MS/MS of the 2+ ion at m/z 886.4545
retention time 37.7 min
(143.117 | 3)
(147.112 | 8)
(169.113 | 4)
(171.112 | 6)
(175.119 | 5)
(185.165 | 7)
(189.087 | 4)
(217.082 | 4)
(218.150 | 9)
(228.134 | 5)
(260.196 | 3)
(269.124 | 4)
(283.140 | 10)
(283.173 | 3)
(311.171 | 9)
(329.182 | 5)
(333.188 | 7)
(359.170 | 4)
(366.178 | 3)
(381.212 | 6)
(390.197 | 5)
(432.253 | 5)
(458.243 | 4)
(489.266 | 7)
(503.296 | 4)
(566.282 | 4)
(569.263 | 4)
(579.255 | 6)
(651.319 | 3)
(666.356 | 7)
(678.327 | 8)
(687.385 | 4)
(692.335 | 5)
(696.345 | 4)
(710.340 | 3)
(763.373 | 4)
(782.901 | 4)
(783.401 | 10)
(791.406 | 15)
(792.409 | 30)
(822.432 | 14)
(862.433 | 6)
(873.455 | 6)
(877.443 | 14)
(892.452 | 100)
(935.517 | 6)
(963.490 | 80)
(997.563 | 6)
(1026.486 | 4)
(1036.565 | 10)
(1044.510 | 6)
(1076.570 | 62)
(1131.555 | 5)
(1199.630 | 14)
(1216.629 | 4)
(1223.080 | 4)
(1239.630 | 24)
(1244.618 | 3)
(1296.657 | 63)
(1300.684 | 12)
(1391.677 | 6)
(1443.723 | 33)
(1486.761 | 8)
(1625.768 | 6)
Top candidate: VAGTFGYLAPEYAVTGR, probability 99%
PTMs: none | Calculated mass: 1770.8941 Da | Precursor mass error: +0.2 ppm | Bond coverage: 13 of 16 | Residues the ladder does not order: V1-A2, P10-E11, T15-G16
Ion assignments:
(143.117 | 3) "a_2"
(147.112 | 8) "n/a"
(169.113 | 4) "n/a"
(171.112 | 6) "b_2"
(175.119 | 5) "y_1"
(185.165 | 7) "n/a"
(189.087 | 4) "n/a"
(217.082 | 4) "n/a"
(218.150 | 9) "n/a"
(228.134 | 5) "b_3"
(260.196 | 3) "n/a"
(269.124 | 4) "n/a"
(283.140 | 10) "n/a"
(283.173 | 3) "n/a"
(311.171 | 9) "b_4-18"
(329.182 | 5) "b_4"
(333.188 | 7) "y_3"
(359.170 | 4) "n/a"
(366.178 | 3) "n/a"
(381.212 | 6) "n/a"
(390.197 | 5) "n/a"
(432.253 | 5) "y_4"
(458.243 | 4) "b_5-18"
(489.266 | 7) "n/a"
(503.296 | 4) "y_5"
(566.282 | 4) "n/a"
(569.263 | 4) "n/a"
(579.255 | 6) "n/a"
(651.319 | 3) "n/a"
(666.356 | 7) "y_6"
(678.327 | 8) "b_7-18"
(687.385 | 4) "n/a"
(692.335 | 5) "n/a"
(696.345 | 4) "n/a"
(710.340 | 3) "n/a"
(763.373 | 4) "n/a"
(782.901 | 4) "n/a"
(783.401 | 10) "n/a"
(791.406 | 15) "b_8-18"
(792.409 | 30) "n/a"
(822.432 | 14) "n/a"
(862.433 | 6) "n/a"
(873.455 | 6) "n/a"
(877.443 | 14) "precursor-18^2"
(892.452 | 100) "y_8"
(935.517 | 6) "n/a"
(963.490 | 80) "y_9"
(997.563 | 6) "n/a"
(1026.486 | 4) "n/a"
(1036.565 | 10) "n/a"
(1044.510 | 6) "n/a"
(1076.570 | 62) "y_10"
(1131.555 | 5) "n/a"
(1199.630 | 14) "n/a"
(1216.629 | 4) "n/a"
(1223.080 | 4) "n/a"
(1239.630 | 24) "y_11"
(1244.618 | 3) "n/a"
(1296.657 | 63) "y_12"
(1300.684 | 12) "n/a"
(1391.677 | 6) "n/a"
(1443.723 | 33) "y_13"
(1486.761 | 8) "n/a"
(1625.768 | 6) "n/a"
Probable second peptide in the scan: TSPGQTYTLSFVVGDAK, charge 2, m/z 885.95; its peaks: 147.11 = y_1 | 189.09 = b_2 | 218.15 = y_2 | 390.20 = y_4 | 489.27 = y_5 | 822.43 = y_8 | 935.52 = y_9 | 1036.57 = y_10 | 1199.63 = y_11 | 1300.68 = y_12

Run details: Derived from Arabidopsis thaliana. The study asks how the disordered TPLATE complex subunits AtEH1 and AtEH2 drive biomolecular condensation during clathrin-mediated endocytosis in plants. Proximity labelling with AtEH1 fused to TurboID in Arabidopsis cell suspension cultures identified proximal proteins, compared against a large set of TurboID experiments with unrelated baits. The digest was prepared with trypsin. The measurements were made on Q Exactive.